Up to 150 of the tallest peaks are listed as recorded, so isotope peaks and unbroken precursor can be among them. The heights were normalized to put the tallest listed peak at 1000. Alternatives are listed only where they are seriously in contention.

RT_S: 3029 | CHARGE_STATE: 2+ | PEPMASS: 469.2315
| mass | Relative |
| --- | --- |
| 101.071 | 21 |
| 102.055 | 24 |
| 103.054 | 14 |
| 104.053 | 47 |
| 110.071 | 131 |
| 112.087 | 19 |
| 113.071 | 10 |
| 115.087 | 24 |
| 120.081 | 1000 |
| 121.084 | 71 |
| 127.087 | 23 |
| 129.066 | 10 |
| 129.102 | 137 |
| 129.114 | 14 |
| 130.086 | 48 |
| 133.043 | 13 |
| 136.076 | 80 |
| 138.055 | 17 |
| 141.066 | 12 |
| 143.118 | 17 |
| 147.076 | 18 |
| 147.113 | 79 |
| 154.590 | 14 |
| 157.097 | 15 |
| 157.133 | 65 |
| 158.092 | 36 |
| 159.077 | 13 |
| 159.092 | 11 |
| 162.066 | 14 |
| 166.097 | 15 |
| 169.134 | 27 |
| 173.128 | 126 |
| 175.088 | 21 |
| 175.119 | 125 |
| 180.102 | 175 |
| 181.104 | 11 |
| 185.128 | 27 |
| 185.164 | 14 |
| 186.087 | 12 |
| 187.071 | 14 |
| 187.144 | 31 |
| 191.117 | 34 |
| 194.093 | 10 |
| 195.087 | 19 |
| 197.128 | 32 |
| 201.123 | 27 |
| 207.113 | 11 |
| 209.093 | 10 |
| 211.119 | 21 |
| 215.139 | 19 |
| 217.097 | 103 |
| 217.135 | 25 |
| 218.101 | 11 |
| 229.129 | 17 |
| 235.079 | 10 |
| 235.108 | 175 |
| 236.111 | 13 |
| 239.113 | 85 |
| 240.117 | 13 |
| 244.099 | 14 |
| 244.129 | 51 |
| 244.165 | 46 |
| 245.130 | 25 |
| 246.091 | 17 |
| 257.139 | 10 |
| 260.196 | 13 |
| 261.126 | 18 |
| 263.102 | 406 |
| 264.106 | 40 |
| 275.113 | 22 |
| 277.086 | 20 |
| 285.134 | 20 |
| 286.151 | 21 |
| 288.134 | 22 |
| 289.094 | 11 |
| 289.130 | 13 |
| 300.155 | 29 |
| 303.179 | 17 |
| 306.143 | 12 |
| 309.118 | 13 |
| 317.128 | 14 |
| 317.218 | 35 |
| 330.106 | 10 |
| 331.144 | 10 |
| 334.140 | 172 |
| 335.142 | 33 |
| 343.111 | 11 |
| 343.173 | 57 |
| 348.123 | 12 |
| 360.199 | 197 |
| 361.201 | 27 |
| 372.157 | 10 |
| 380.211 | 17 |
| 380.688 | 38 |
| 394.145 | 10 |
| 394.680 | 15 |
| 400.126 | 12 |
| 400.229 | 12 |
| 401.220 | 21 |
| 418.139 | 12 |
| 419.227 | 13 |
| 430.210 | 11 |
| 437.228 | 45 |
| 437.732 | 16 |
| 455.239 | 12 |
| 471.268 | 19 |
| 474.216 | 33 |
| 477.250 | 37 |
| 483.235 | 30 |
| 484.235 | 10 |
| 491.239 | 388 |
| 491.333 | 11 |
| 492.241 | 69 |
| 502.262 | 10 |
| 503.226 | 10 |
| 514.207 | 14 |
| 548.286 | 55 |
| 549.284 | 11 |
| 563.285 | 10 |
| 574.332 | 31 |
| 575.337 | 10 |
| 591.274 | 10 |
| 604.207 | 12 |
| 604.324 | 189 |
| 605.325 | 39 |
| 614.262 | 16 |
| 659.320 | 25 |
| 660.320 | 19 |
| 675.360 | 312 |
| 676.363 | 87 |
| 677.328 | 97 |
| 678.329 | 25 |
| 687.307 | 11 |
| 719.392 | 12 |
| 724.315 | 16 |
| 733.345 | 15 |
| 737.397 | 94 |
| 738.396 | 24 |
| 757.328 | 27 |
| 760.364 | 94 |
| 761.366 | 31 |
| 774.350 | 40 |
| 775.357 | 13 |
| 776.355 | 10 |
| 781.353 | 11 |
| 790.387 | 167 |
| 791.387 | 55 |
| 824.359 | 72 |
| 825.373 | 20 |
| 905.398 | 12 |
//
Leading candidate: FDALMGGAR
Certainty: very strong
Elemental formula: C40H64N12O12S
Monoisotopic mass: 936.4487 Da
Mass error: -0.3 ppm
Explained intensity: 57%
Bonds covered: 7 of 8
Order not fixed by the main ion series: G7-A8
Marked peaks: 101.071 int. GA-CO, 104.053 immonium M, 112.087 immonium R-NH3, 120.081 immonium F, 121.084 immonium F+i, 129.066 int. GA, 129.114 immonium R, 157.133 int. AL-CO, 158.092 y1-NH3, 159.077 int. DA-CO, 175.119 y1, 185.128 int. AL, 186.087 int. GGA, 187.071 int. DA, 217.135 int. LM-CO, 229.129 y2-NH3, 235.108 a2, 236.111 a2+i, 245.130 int. LM, 246.091 int. MGG, 263.102 b2, 264.106 b2+i, 286.151 y3-NH3, 300.155 int. DAL, 303.179 y3, 306.143 a3, 317.128 int. MGGA, 334.140 b3, 335.142 b3+i, 343.173 y4-NH3, 360.199 y4, 361.201 y4+i, 474.216 y5-NH3, 491.239 y5, 492.241 y5+i, 604.324 y6, 605.325 y6+i, 675.360 y7, 676.363 y7+i, 790.387 y8, 791.387 y8+i

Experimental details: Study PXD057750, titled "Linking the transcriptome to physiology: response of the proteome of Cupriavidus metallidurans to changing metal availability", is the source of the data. Biological source: Cupriavidus metallidurans CH34. Sample conditions: medium: Tris-buffered mineral salt medium with sodium gluconate. Enzyme: trypsin. The instrument in this experiment was Orbitrap Exploris 480; ions were fragmented by HCD.